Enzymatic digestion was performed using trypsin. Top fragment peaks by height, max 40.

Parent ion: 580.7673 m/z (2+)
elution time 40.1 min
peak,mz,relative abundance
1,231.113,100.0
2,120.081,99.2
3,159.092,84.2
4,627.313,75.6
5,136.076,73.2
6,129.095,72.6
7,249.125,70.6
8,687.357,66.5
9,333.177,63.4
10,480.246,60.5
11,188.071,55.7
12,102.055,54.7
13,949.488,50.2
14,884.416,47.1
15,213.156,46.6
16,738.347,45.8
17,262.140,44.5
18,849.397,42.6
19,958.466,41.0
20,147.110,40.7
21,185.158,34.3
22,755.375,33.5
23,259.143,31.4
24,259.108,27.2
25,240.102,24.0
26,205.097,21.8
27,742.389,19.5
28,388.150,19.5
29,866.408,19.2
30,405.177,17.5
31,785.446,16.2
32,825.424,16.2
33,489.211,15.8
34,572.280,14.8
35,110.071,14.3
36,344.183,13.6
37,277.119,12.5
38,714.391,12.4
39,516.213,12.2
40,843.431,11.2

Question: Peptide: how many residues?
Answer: It has 9 residues.

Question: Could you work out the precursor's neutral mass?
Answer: It comes to 1159.520 Da, via (m/z − 1.00728) × 2.

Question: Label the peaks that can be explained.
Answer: y2 at 262.14; y3 at 333.18; y4 at 480.25; y5 at 627.31; y6 at 755.38; y7 at 884.42; b2 at 277.12; y6-17 at 738.35; y7-18 at 866.41; b2-18 at 259.11; b3-18 at 388.15; b4-18 at 516.21; a1 at 102.06; a2 at 249.13; int FEQ at 405.18; immonium F at 120.08

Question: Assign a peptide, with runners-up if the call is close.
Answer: EFEQFFADK - secure, 99%

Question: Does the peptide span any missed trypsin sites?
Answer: There are none.

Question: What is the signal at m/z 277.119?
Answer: The peak at m/z 277.119 is b2: the first 2 residues (EF), charge 1+.

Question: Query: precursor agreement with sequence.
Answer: The deviation from the calculated m/z of 580.7666 is +1.3 ppm.